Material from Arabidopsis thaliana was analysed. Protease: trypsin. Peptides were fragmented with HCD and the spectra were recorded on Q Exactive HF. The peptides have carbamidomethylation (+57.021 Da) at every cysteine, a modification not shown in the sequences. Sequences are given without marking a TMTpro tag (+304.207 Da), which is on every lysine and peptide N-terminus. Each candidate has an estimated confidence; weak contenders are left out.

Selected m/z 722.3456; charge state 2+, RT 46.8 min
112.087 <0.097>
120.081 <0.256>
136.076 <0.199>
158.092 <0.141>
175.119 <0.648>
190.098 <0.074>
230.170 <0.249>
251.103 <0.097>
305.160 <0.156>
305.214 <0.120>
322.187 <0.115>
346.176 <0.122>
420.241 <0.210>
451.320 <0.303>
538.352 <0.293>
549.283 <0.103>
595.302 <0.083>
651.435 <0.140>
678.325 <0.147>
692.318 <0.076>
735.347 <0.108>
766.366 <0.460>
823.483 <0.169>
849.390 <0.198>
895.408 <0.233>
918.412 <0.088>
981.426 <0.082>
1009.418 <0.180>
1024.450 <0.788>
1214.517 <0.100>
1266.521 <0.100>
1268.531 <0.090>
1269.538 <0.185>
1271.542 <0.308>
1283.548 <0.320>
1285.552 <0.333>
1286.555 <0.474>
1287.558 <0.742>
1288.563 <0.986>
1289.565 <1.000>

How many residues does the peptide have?
The peptide has 9 residues.

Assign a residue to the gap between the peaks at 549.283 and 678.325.
Gap: 129.042 | Match: glutamate (E) | Residue mass: 129.043

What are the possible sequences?
#1 DEEGNCIFR (prob. 0.99)

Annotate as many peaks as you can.
mz,ion
112.09,R-NH3 immonium
120.08,F immonium
158.09,y1-NH3
175.12,y1
305.16,y2-NH3
305.21,tag ion
322.19,y2
420.24,b1
549.28,b2
595.30,y4
678.33,b3
692.32,y5-NH3
735.35,b4
766.37,y6
849.39,b5
895.41,y7
981.43,a6
1009.42,b6
1024.45,y8